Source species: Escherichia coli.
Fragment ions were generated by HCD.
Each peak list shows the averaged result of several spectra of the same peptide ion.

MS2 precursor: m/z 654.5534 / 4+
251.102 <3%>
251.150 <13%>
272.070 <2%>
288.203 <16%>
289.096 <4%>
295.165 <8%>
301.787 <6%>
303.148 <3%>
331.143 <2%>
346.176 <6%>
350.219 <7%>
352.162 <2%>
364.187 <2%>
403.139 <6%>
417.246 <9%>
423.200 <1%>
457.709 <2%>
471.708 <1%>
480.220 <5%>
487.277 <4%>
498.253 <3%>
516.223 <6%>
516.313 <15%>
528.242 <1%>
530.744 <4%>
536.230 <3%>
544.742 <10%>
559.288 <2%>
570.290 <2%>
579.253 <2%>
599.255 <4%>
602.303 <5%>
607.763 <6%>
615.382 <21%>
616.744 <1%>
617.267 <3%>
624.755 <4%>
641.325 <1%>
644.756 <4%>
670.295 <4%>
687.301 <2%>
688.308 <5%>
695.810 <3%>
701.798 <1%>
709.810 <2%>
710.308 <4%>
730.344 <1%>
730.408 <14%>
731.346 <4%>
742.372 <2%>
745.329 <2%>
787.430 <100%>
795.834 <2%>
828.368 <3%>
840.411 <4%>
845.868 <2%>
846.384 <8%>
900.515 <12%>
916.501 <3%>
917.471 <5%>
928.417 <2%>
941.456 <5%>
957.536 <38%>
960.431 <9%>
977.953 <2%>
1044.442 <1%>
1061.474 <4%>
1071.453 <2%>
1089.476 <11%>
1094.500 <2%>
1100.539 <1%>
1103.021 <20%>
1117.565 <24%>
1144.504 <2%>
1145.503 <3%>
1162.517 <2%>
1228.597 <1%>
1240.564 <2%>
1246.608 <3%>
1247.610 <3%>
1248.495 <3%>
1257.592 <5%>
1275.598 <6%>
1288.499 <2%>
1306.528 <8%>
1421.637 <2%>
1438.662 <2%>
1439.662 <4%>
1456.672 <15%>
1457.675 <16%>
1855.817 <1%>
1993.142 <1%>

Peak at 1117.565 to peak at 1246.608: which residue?
The spacing comes out at 129.043. That corresponds to glutamate (E), residue mass 129.043.

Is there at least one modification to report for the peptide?
Yes, the peptide bears phosphorylation on T1 and carbamidomethylation on C13.

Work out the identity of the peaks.
m/z 288.203: y2
m/z 417.246: y3
m/z 516.313: y4
m/z 615.382: y5
m/z 730.408: y6
m/z 787.430: y7
m/z 900.515: y8
m/z 957.536: y9
m/z 1117.565: y10
m/z 559.288: y10 2+
m/z 1246.608: y11
m/z 1855.817: y16
m/z 928.417: y16 2+
m/z 977.953: y17 2+
m/z 1103.021: y19 2+
m/z 1100.539: y10-NH3
m/z 1228.597: y11-H2O
m/z 1456.672: y13-H2O
m/z 1457.675: y13-NH3
m/z 1094.500: y19-NH3 2+
m/z 251.150: int LH
m/z 331.143: int C(cam)GI
m/z 350.219: int LHV
m/z 352.162: int VHD
m/z 487.277: int LHVH
m/z 1247.610: y11 iso1

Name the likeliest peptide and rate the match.
T(ph)TKLHVHDENNEC(cam)GIGDVVEIR
Reliability: 85%
Alternatives: TT(ph)KLHVHDENNEC(cam)GIGDVVEIR - 10%
The doubt is over which residue is modified.

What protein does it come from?
Small ribosomal subunit protein uS17 (rpsQ, P0AG63), residues 41 to 62.

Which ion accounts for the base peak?
Peak at m/z 787.430, assigned y7: the last 7 residues (GDVVEIR), charge 1+.

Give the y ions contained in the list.
y2, y3, y4, y5, y6, y7, y8, y9, y10, y11, y16, y17 and y19.

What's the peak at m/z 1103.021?
The ion observed at m/z 1103.021 is y19 2+. It represents the last 19 residues (LHVHDENNECGIGDVVEIR), charge 2+.